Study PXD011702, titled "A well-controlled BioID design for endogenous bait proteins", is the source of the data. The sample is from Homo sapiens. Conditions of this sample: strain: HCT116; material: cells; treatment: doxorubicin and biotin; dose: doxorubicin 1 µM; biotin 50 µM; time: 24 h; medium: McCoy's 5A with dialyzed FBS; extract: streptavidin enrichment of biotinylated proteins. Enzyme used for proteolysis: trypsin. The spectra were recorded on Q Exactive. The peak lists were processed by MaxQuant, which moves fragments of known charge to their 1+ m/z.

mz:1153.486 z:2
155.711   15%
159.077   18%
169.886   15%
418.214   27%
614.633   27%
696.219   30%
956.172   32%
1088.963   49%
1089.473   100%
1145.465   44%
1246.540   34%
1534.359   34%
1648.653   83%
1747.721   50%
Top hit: AATGEEVSAEDLGGADLHC[+305.0682]R
Match probability: 35%
Explained peaks:
ion	m/z
y9	1246.540
y13	1648.653
y14	1747.721